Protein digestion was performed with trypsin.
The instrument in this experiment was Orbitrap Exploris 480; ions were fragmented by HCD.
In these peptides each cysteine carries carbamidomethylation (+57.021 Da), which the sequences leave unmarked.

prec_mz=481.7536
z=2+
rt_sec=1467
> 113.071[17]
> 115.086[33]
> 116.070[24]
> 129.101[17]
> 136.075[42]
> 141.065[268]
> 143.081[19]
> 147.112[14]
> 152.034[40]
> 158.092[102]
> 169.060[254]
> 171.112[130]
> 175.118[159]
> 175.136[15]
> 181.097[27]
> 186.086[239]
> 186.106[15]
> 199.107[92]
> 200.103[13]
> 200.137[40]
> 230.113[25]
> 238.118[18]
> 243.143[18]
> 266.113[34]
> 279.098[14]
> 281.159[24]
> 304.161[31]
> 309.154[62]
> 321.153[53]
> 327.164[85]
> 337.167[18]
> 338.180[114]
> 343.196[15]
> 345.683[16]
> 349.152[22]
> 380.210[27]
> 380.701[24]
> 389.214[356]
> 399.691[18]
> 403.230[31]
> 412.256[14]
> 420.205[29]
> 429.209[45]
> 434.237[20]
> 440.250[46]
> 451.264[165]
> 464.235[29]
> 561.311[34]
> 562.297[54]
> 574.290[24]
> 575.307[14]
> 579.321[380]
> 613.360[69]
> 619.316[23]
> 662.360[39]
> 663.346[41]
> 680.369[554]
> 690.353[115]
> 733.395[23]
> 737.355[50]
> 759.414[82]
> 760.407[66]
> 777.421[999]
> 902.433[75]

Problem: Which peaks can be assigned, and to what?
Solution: 175.118 = y1, 338.180 = y2, 451.264 = y3, 579.321 = y4, 680.369 = y5, 777.421 = y6, 389.214 = y6++, 186.086 = b2, 321.153 = y2-NH3, 434.237 = y3-NH3, 561.311 = y4-H2O, 562.297 = y4-NH3, 662.360 = y5-H2O, 663.346 = y5-NH3, 759.414 = y6-H2O, 380.210 = y6-H2O++, 380.701 = y6-NH3++, 169.060 = b2-NH3, 266.113 = b3-NH3, 158.092 = a2, 171.112 = internal PT-CO, 181.097 = internal PT-H2O, 199.107 = internal PT, 230.113 = internal TQ, 309.154 = internal PTQ-H2O, 327.164 = internal PTQ, 343.196 = internal TQL, 440.250 = internal PTQL, 136.075 = imm(Y)

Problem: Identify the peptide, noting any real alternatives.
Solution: ANPTQLYR
Confidence in the match: confident, 99%

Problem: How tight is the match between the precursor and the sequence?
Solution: Error in ppm: -5.7 (calculated m/z 481.7563).

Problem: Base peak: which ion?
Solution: The peak at m/z 777.421 is assigned to y6, which represents the last 6 residues (PTQLYR), charge 1+.

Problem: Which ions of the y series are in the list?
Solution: y1, y2, y3, y4, y5 and y6.